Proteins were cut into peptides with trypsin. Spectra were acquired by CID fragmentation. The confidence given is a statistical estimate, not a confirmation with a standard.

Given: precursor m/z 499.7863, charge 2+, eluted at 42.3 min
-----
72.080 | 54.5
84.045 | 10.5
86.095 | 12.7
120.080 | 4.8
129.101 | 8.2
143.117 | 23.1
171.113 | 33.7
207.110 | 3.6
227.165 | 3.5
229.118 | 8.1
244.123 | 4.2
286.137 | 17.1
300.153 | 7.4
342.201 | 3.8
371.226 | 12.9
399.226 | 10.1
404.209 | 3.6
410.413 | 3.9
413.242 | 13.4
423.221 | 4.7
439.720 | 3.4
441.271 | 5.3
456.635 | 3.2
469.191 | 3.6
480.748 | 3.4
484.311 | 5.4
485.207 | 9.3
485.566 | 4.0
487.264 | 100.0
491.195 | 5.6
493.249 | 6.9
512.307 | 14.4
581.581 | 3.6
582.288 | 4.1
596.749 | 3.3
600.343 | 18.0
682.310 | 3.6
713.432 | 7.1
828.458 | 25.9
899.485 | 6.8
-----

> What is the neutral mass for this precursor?
By the relation M = (m/z − 1.00728) × 2, M is 997.558 Da.

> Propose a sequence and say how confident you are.
VADLLPQSR
ID confidence: almost certain
Other possibilities: n/a

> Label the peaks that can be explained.
* 487.264 = y4
* 600.343 = y5 +L
* 713.432 = y6 +L
* 828.458 = y7 +D
* 899.485 = y8 +A
* 171.113 = b2 +VA
* 286.137 = b3 +D
* 399.226 = b4 +L
* 512.307 = b5 +L
* 143.117 = a2
* 371.226 = a4
* 484.311 = a5
* 229.118 = int(DL)
* 300.153 = int(ADL)
* 342.201 = int(DLL)
* 413.242 = int(ADLL)
* 72.080 = Imm-V
* 84.045 = Imm-Q-NH3
* 86.095 = Imm-L/I